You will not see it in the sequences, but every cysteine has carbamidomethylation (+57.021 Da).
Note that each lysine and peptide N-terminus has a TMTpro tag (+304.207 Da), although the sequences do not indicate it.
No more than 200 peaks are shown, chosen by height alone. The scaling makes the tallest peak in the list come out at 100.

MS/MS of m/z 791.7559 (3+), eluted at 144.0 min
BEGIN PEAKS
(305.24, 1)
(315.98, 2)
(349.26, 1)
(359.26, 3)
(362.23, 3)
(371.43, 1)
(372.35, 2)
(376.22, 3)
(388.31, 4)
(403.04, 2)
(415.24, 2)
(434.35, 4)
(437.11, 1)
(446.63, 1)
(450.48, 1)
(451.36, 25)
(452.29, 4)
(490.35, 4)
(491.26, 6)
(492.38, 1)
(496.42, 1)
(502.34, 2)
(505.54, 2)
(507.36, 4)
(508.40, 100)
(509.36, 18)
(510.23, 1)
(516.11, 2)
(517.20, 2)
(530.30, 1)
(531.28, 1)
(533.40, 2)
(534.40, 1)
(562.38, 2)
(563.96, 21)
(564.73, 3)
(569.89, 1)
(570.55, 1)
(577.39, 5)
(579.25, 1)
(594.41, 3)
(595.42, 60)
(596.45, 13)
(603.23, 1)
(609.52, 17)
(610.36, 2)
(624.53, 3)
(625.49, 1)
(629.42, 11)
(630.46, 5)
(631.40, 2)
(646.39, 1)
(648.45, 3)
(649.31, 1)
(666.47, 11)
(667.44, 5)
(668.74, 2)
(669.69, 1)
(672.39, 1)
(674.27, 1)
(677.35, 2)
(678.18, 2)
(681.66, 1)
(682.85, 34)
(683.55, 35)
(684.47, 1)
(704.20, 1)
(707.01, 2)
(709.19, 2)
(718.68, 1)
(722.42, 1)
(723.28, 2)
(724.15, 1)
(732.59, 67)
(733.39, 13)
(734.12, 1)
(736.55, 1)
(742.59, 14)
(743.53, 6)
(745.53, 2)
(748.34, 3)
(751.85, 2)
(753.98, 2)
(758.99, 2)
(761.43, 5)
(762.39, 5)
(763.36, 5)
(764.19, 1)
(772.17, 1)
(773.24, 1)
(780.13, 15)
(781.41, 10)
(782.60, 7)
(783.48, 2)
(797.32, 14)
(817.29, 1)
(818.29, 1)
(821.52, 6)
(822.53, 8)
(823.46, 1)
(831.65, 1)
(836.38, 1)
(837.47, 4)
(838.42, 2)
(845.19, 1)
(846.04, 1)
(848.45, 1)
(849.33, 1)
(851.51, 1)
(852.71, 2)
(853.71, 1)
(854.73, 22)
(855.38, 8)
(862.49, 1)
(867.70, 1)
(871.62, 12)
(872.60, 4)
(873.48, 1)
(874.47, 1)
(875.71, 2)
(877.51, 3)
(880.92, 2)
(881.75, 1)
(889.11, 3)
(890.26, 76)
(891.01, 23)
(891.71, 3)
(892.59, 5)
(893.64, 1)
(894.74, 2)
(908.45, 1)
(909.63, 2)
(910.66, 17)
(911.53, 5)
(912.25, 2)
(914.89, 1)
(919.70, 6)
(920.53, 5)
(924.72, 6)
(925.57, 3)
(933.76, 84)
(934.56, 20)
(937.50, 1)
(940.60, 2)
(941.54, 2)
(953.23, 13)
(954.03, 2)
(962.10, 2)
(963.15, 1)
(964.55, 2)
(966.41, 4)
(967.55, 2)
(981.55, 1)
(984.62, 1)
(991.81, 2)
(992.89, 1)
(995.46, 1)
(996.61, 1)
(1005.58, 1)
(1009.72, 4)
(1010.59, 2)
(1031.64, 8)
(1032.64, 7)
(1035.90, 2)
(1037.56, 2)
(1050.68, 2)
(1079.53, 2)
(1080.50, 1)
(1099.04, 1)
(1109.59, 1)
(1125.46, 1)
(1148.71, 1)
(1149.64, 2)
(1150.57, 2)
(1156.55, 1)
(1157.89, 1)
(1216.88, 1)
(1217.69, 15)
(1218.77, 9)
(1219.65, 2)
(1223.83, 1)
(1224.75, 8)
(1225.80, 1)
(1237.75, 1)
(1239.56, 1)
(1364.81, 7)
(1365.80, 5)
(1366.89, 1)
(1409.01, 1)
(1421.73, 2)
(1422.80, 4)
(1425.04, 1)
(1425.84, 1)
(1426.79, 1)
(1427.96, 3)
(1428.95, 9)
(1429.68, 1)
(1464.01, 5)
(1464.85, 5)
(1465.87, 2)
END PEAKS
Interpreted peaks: 362.23 b1, 434.35 y1-NH3, 451.36 y1, 452.29 y1 13C, 490.35 y2-H2O, 508.40 y2, 509.36 y2 13C, 577.39 y3-H2O, 595.42 y3, 596.45 y3 13C, 609.52 b8^2, 629.42 b4, 630.46 b4 13C, 648.45 y4-H2O, 649.31 y4-H2O 13C, 666.47 y4, 667.44 y4 13C, 682.85 b9^2, 732.59 b10^2, 742.59 b5, 743.53 b5 13C, 781.41 y5, 782.60 y5 13C, 797.32 b11^2, 854.73 b12^2, 871.62 b6, 872.60 b6 13C, 890.26 b13^2, 892.59 y6-H2O, 893.64 y6-H2O 13C, 910.66 y6, 911.53 y6 13C, 933.76 b14^2, 953.23 b15-H2O^2, 962.10 b15^2, 1009.72 y7, 1010.59 y7 13C, 1031.64 b7, 1217.69 b8, 1218.77 b8 13C, 1364.81 b9, 1365.80 b9 13C
Sequences that fit:
1) GPAVIECWFVEDASGK (99%)
Modified residues: only the fixed ones; Elemental formula: C95[13C]14H167N21[15N]4O31S; Mass error: +5.3 ppm; Intensity explained: 62%; Bond coverage: 13 of 15; Protein match: Tapasin (TAPBP, O15533); Protein positions: 21-36; Precursor neutral mass: 2372.246 Da; Specificity: one end was not made by the enzyme; Residues whose order the peaks leave open: P2-V4

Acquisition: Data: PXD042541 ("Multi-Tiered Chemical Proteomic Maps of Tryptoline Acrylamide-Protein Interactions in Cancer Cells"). Sample: Homo sapiens. Experimental condition: strain: Ramos; material: cells. The sample was digested using trypsin. The fragmentation method was CID. Fragment m/z values are accurate only to about 0.5.